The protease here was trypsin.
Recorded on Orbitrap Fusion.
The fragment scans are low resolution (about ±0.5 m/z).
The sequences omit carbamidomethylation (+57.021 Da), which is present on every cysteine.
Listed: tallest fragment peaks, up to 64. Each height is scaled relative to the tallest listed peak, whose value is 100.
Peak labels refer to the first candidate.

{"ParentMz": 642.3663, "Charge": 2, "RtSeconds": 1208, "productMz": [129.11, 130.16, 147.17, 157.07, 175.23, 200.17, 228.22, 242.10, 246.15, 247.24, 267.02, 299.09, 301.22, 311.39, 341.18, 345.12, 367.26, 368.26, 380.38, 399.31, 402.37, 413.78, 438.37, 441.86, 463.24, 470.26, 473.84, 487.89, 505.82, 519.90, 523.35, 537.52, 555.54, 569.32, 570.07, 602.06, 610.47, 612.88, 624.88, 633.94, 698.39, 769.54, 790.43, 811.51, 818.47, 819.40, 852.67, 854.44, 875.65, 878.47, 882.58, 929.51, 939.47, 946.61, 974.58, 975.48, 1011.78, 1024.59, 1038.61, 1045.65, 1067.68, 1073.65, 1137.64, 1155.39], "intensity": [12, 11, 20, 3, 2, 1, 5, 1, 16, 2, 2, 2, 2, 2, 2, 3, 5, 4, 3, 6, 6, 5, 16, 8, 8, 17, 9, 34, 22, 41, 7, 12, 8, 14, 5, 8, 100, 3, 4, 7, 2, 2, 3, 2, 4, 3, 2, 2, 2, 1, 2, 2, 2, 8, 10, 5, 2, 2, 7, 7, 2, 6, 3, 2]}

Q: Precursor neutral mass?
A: That works out to 1282.718 Da: (m/z − 1.00728) × 2.

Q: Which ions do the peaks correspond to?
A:
  147.17 y1 +K
  246.15 y2 +V
  345.12 y3 +V
  402.37 y4 +G
  569.32 b4
  811.51 b6 +EI
  882.58 b7 +A
  939.47 b8 +G
  470.26 b8^2
  1038.61 b9 +V
  519.90 b9^2
  1137.64 b10 +V
  228.22 y2-H2O
  555.54 y10-H2O^2
  129.11 a1 or y1-H2O

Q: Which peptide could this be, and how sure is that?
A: RM[Oxidation]KHEIAGVVK
Match confidence: confident
Lower-ranked matches: none close

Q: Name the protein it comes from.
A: 5-methyltetrahydropteroyltriglutamate--homocysteine methyltransferase (metE, A0R6Q9), residues 477 to 487.

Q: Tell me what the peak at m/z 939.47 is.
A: At m/z 939.47 the ion is b8, which denotes the first 8 residues (RMKHEIAG), charge 1+.